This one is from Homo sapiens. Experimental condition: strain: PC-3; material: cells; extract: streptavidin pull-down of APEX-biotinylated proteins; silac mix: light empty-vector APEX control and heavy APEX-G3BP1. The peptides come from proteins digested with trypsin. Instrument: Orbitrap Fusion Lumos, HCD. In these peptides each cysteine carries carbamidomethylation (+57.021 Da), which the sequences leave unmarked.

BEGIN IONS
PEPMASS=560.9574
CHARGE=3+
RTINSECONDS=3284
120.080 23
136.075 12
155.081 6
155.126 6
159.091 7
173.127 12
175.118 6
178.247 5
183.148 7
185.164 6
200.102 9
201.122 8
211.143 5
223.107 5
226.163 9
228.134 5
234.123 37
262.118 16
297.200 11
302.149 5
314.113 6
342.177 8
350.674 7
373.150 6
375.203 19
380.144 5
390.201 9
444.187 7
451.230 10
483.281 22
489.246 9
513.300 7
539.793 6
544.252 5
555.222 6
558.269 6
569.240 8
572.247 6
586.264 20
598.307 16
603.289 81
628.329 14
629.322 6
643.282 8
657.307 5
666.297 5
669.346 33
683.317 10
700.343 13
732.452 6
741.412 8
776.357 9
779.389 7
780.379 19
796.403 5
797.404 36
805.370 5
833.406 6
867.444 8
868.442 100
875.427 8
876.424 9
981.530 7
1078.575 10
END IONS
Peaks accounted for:
- 868.442: y8
- 603.289: b5
- 234.123: a2
- 797.404: y7
- 669.346: y6
- 120.080: immonium F
- 483.281: y4
- 586.264: b5-NH3
- 780.379: y7-NH3
- 375.203: b3
- 262.118: b2
- 598.307: y5
- 700.343: b6
- 297.200: y3
- 683.317: b6-NH3
- 1078.575: y10
- 390.201: y7-H2O++
- 200.102: int(AQ)
- 489.246: b4
- 226.163: y2
- 342.177: int(INN)
- 867.444: b8-NH3
- 779.389: y7-H2O
- 159.091: immonium W
- 183.148: int(PL-CO)
- 444.187: int(ADWA)
- 981.530: y9
- 155.126: y1
- 539.793: y10++
- 373.150: int(ADW)
- 228.134: int(IN)
- 211.143: int(PL)
- 796.403: b7-NH3
ID: NFINNPLAQADWAAK[+8.0142] (0.99)
PTMs: a heavy SILAC label on K15 | Chemical formula: C70[13C]6H113N19[15N]2O22 | Calculated monoisotopic mass: 1679.8511 Da | Explained intensity: 73% | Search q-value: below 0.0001 | Order not fixed by the main ion series: N1-F2